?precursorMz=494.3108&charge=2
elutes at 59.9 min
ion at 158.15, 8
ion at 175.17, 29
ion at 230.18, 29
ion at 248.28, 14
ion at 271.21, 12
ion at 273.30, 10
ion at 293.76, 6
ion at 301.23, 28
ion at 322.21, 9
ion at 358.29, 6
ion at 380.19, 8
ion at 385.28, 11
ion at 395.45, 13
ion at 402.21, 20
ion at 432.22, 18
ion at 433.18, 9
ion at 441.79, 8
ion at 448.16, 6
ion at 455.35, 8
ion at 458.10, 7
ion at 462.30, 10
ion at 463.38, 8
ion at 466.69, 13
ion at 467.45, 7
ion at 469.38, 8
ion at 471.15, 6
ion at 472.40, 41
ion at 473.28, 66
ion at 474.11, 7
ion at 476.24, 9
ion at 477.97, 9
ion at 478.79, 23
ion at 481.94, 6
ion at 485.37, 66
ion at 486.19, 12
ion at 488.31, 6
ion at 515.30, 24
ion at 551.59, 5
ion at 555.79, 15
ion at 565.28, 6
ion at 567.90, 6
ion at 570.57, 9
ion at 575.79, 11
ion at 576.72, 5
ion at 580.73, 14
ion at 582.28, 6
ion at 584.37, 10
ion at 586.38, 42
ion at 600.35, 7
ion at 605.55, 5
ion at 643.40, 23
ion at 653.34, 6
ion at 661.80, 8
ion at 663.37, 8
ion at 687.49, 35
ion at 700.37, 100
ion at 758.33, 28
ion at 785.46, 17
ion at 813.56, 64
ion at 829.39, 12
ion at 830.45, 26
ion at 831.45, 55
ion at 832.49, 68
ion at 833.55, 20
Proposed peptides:
1. [TMT6plex]-ATLAGGIR	0.99
PTMs: a TMT 6/10/11-plex tag on the N-terminus | Calculated monoisotopic mass: 986.6076 Da | Mass error: -0.5 ppm | Intensity explained: 46% | Protein's organism: Paratrimastix pyriformis | Observed mass: 986.607 Da | Order not fixed by the main ion series: A4-G5
Assigned peaks: b6 at 700.37, y5 at 473.28, precursor-H2O(2+) at 485.37, b7 at 813.56, y6 at 586.38, y7 at 687.49, y1 at 175.17, b1 at 301.23, b3 at 515.30, b5 at 643.40, b2 or y4 at 402.21, y2-NH3 at 271.21, b2-NH3 or y4-NH3 at 385.28, a1 at 273.30, y5-H2O at 455.35, y5 iso1 at 474.11, y6(2+) at 293.76

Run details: Sample: Paratrimastix pyriformis. Sample conditions: material: cells; tmt channels: differential centrifugation subcellular fractions (LOPIT). Digestion enzyme: trypsin. Peptides were fragmented with CID and the spectra were recorded on Orbitrap Fusion. Fragment masses are of low resolution, good to about 0.5 m/z.